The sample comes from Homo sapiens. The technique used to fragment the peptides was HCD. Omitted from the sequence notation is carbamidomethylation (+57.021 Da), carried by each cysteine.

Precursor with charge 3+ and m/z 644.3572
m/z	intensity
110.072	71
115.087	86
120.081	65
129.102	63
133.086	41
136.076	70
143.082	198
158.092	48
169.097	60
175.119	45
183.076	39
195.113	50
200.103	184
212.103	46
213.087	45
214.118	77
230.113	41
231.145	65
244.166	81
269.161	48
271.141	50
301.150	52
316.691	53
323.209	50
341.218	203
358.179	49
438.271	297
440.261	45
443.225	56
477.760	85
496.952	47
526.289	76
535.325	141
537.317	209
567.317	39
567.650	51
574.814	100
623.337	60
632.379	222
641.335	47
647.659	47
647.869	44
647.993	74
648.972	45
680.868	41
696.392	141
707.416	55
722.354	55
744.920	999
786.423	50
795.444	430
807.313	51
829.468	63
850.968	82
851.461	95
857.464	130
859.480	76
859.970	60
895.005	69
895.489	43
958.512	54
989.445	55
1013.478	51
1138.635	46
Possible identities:
1) AAAQTPPRPGPPSAPPPPPK 99%
PTMs: none | Theoretical neutral mass: 1930.0425 Da | Error: +3.8 ppm | Share of listed intensity explained: 62% | Organism: Homo sapiens | Stretches of unproven order: P9-A14, P19-K20
Interpreted peaks:
ion	m/z
a2	115.087
y1-H2O	129.102
b2	143.082
int(AP)	169.097
int(PP)	195.113
int(AQ)	200.103
int(QT-H2O)	212.103
b3	214.118
int(QT)	230.113
y2	244.166
int(AAQ)	271.141
int(AQT)	301.150
y6++	316.691
y3-H2O	323.209
y3	341.218
y4	438.271
b5	443.225
y5	535.325
y6	632.379
b14-H2O++	641.335
y13++	647.869
y14++	696.392
y15++	744.920
y16++	795.444
y17-NH3++	850.968
y17++	859.480
y12	1138.635